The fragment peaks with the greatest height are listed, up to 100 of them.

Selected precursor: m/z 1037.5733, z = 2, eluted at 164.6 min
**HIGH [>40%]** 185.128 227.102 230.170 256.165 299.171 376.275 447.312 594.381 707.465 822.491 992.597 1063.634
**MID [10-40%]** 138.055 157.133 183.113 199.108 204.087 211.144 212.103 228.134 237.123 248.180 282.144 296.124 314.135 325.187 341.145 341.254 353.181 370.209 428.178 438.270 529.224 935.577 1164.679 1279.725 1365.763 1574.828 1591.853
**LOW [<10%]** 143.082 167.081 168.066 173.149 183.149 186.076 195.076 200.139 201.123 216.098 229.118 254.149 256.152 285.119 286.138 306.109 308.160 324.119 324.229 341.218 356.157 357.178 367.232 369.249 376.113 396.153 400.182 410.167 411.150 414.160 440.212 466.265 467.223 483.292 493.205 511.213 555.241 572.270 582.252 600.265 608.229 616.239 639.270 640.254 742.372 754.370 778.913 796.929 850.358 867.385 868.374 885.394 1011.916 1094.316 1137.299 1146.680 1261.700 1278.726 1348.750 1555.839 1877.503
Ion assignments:
ion	m/z
y1 +K[TMT6plex]	376.275
y2 +A	447.312
y3 +F	594.381
y4 +I	707.465
y5 +D	822.491
y6 +L	935.577
y7 +G	992.597
y8 +A	1063.634
y9 +T	1164.679
y10 +N	1278.726
y11 +S	1365.763
y13 +PE	1591.853
b2 +LA	185.128
b3 +A	256.165
b4 +L	369.249
b5 +N	483.292
y9-18	1146.680
y10-17	1261.700
y13-17	1574.828
b5-17	466.265
a2	157.133
a4	341.254
int AA	143.082
int PE-28	199.108
int LN-28	200.139
int LD-28	201.123
int NP	212.103
int NT	216.098
int PE	227.102
int LN	228.134
int LD	229.118
int GLD	286.138
int PES-18	296.124
int ALN	299.171
int PES	314.135
int LNP	325.187
int NPE	341.145
int AGLD	357.178
int AALN	370.209
int NPES	428.178
int PESNT	529.224
int PESNTA	600.265
whole tag	230.170
y10 iso1	1279.725
Proposed sequence: LAALNPESNTAGLDIFAK[TMT6plex]
Confidence: 99%
Modifications: a TMT 6/10/11-plex tag on K18
Chemical formula: C90[13C]4H153N22[15N]O29
Calculated mass: 2073.1309 Da
Mass error: +0.5 ppm
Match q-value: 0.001
Protein: Chloride intracellular channel protein 1 (CLIC1, O00299)
Observed mass: 2073.132 Da

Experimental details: organism=Homo sapiens. Recorded for this sample: material: lung tissue; clinical group: never-smoker lung adenocarcinoma without EGFR or ALK alteration; extract: tryptic peptides, high-pH reversed-phase fraction, global proteome; fraction: 22. Digestion of the proteins employed trypsin. The measurements used Q Exactive as the mass spectrometer and HCD for fragmentation.